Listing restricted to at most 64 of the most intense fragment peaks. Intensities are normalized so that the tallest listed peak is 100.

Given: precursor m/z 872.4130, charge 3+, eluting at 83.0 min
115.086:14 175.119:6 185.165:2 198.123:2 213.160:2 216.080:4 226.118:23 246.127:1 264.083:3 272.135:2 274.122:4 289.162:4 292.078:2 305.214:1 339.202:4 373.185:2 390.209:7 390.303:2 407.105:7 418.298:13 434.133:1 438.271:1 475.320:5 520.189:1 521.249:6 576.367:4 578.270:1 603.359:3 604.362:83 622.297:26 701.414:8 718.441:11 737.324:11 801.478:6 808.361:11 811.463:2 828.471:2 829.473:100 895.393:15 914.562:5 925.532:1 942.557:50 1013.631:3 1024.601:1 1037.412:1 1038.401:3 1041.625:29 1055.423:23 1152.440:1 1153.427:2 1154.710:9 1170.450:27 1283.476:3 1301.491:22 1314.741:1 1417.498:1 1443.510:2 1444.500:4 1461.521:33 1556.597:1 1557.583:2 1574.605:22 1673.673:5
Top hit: (tmtpro)-IGEPQLVIC(cam)MDC(cam)SADTMTNR [0.99]
Molecular formula: C100[13C]7H180N28[15N]2O37S4 | Theoretical neutral mass: 2614.2184 Da | Precursor mass error: -0.5 ppm | Intensity explained: 94% | Species: Rattus norvegicus | Measured neutral mass: 2614.217 Da | Residues whose order the peaks leave open: none
Peak annotations: {"y1": 175.119, "internal LV-CO": 185.165, "internal PQ-CO": 198.123, "internal LV": 213.160, "internal PQ": 226.118, "internal IC(cam)-CO": 246.127, "internal C(cam)M-CO": 264.083, "y2-NH3": 272.135, "internal IC(cam)": 274.122, "y2": 289.162, "internal C(cam)M": 292.078, "intact tag": 305.214, "internal PQL": 339.202, "y3-NH3": 373.185, "y3": 390.209, "a1": 390.303, "internal C(cam)MD": 407.105, "b1": 418.298, "internal DC(cam)SA": 434.133, "internal PQLV": 438.271, "b2": 475.320, "internal IC(cam)MD": 520.189, "y4": 521.249, "a3": 576.367, "b3": 604.362, "y5": 622.297, "b4": 701.414, "y6": 737.324, "a5": 801.478, "y7": 808.361, "b5-H2O": 811.463, "b5": 829.473, "y8": 895.393, "a6": 914.562, "b6-NH3": 925.532, "b6": 942.557, "a7": 1013.631, "b7-NH3": 1024.601, "y9-H2O": 1037.412, "y9-NH3": 1038.401, "b7": 1041.625, "y9": 1055.423, "y10-H2O": 1152.440, "y10-NH3": 1153.427, "b8": 1154.710, "y10": 1170.450, "y11-H2O": 1283.476, "y11": 1301.491, "b9": 1314.741, "y12-H2O": 1443.510, "y12-NH3": 1444.500, "y12": 1461.521, "y13-H2O": 1556.597, "y13-NH3": 1557.583, "y13": 1574.605, "y14": 1673.673}

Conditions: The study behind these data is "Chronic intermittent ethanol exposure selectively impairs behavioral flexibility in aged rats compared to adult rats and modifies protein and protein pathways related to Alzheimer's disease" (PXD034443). The specimen is from Rattus norvegicus. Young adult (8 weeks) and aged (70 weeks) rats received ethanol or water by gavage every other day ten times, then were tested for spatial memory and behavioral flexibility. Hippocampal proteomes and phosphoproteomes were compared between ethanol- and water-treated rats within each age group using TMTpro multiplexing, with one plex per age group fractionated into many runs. Sample conditions: material: hippocampus; time: aged (70 weeks old at start); tmt mix: ethanol gavage and water gavage rats; fraction: 23. Digestion of the proteins employed trypsin. MS used: Q Exactive HF.